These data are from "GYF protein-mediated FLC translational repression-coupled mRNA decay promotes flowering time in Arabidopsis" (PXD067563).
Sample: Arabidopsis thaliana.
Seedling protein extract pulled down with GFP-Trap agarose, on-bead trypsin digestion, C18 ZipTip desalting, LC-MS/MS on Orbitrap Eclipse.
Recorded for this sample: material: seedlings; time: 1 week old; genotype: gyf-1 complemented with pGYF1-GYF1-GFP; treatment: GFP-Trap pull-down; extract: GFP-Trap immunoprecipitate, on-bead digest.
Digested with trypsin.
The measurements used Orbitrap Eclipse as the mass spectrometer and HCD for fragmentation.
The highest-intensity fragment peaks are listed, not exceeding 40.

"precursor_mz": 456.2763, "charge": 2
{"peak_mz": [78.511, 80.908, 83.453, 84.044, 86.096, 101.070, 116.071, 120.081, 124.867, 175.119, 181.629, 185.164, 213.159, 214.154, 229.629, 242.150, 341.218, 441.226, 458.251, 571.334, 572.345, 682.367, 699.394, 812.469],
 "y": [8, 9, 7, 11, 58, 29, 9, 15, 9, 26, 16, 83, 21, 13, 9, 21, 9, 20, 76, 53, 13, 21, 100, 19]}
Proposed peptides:
  VLQLPWR (confidence 99%)
Monoisotopic mass: 910.5389 Da
Bonds covered: 5 of 6
Measured neutral mass: 910.538 Da
Matched peaks:
mz,ion
84.044,imm Q-NH3
86.096,imm L/I
101.070,imm Q
175.119,y1
185.164,a2
213.159,b2
214.154,internal LQ-CO
242.150,internal LQ
341.218,b3
441.226,y3-NH3
458.251,y3
571.334,y4
682.367,y5-NH3
699.394,y5
812.469,y6